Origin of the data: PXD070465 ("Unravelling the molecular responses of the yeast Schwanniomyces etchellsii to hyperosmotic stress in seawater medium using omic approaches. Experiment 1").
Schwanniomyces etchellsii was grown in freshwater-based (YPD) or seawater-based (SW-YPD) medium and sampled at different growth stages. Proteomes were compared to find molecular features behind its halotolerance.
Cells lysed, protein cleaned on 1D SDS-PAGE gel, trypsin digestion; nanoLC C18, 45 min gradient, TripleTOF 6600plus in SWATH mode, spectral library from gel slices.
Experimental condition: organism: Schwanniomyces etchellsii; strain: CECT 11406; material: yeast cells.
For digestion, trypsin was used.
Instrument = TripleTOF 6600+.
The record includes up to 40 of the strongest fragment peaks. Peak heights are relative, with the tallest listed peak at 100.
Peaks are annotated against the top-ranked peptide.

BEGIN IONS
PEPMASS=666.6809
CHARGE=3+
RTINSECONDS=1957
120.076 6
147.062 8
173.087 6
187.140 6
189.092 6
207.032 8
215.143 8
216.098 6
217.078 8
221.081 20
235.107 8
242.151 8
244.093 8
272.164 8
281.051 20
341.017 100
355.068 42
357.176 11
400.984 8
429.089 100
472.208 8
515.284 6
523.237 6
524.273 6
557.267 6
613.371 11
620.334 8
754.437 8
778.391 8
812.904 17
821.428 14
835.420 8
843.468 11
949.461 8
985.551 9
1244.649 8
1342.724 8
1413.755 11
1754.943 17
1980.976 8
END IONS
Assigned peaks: 843.47 = y7, 985.55 = y9 +AA, 1342.72 = y12 +VEE, 1413.76 = y13 +A, 821.43 = y15 2+ +DL, 1754.94 = y16 +L, 244.09 = b2 +NE, 357.18 = b3 +L, 472.21 = b4 +D, 812.90 = y15-NH3 2+, 216.10 = a2
Peptide call: NELDLAVEEAASLKGWPR
Chance of being right: 90%
Other candidates: none found
Modified residues: none | Chemical formula: C88H140N24O29 | Theoretical neutral mass: 1997.0218 Da | Precursor mass error: -0.5 ppm | Explained intensity: 21% | Backbone bonds with an ion: 7 of 17 | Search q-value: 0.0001 | Observed mass: 1997.021 Da